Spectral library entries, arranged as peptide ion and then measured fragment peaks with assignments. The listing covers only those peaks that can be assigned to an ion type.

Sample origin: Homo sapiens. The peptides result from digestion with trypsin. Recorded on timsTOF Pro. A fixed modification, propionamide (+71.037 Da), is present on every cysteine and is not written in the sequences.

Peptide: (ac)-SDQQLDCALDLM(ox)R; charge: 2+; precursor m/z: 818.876
244.094,21 "int DQ"
322.157,15 "y2"
355.127,41 "b3-H2O"
371.242,12 "y3-CH4SO"
372.154,25 "int DQQ"
373.137,42 "b3"
435.241,32 "y3"
483.187,28 "b4-H2O"
484.173,17 "b4-NH3"
486.268,27 "y4-CH4SO"
501.195,98 "b4"
550.267,100 "y4"
599.351,18 "y5-CH4SO"
614.279,52 "b5"
663.350,50 "y5"
670.390,18 "y6-CH4SO"
711.297,17 "b6-H2O"
712.284,13 "b6-NH3"
729.307,25 "b6"
734.386,54 "y6"
844.431,25 "y7-CH4SO"
908.434,63 "y7"
959.462,35 "y8-CH4SO"
1023.456,100 "y8"
1136.544,66 "y9"
1264.596,21 "y10"
Reliability: confident, 99%

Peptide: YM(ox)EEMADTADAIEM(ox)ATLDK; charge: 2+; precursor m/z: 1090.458
311.108,39 "b2"
440.147,30 "b3"
476.275,57 "y4"
505.194,24 "b4-CH4SO"
569.196,100 "b4"
694.342,42 "y6"
700.234,46 "b5"
753.265,18 "b6-H2O"
771.267,72 "b6"
823.396,26 "y7"
886.293,44 "b7"
1007.517,25 "y9"
1081.440,43 "precursor-H2O++"
1122.528,30 "y10"
1193.564,21 "y11"
1294.611,23 "y12"
1357.531,18 "b12"
1409.628,46 "y13"
1480.681,26 "y14"
1481.678,31 "y14 13C"
Reliability: confident, 99%

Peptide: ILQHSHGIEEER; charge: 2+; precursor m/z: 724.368
304.165,7 "y2"
355.235,10 "b3"
433.208,25 "y3"
492.294,16 "b4"
538.249,10 "y9-H2O++"
547.254,45 "y9++"
562.244,37 "y4"
579.325,46 "b5"
602.285,32 "y10-H2O++"
602.771,46 "y10-NH3++"
611.276,16 "y10++"
611.782,22 "y10++ 13C"
667.826,31 "y11++"
668.324,35 "y11++ 13C"
715.362,42 "precursor-H2O++"
715.860,73 "precursor-NH3++"
732.355,32 "y6"
869.411,39 "y7"
956.441,100 "y8"
1093.500,65 "y9"
1221.550,9 "y10"
Reliability: confident, 99%

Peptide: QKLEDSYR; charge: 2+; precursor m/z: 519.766
239.154,3 "b2-H2O"
240.136,7 "b2-NH3"
241.142,2 "b4-H2O++"
338.186,4 "y2"
352.238,4 "b3-H2O"
353.219,14 "b3-NH3"
370.245,11 "b3"
425.215,23 "y3"
455.734,4 "y7++"
510.760,39 "precursor-H2O++"
511.257,40 "precursor-NH3++"
522.227,2 "y4-H2O"
540.245,27 "y4"
596.301,8 "b5-H2O"
651.272,9 "y5-H2O"
669.286,74 "y5"
765.350,11 "y6-NH3"
782.364,100 "y6"
864.420,3 "b7"
910.458,4 "y7"
Reliability: confident, 99%